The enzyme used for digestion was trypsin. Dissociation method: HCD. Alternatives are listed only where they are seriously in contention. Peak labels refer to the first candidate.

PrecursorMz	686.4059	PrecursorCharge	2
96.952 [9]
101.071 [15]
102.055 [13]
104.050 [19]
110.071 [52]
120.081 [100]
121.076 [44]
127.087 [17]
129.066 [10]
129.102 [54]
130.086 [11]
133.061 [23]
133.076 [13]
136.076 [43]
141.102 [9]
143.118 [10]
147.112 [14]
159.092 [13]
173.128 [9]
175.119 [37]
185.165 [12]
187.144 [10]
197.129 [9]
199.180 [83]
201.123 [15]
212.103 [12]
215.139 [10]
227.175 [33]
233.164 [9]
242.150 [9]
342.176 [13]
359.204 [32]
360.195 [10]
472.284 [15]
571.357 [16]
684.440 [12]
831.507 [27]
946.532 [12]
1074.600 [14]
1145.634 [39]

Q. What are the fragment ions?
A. {"y1 +R": 175.119, "y3 +PS": 359.204, "y4 +I": 472.284, "y5 +V": 571.357, "y6 +I": 684.440, "y7 +F": 831.507, "y8 +D": 946.532, "y10 +GA": 1074.600, "y11 +A": 1145.634, "b2 +II": 227.175, "y3-NH3": 342.176, "a2": 199.180, "internal AG-CO": 101.071, "internal AG": 129.066, "internal IAG": 242.150, "imm(F)": 120.081}

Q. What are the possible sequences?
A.
#1 IIAGADFIVIPSR, probability 99%

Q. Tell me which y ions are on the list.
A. y1, y3, y4, y5, y6, y7, y8, y10 and y11.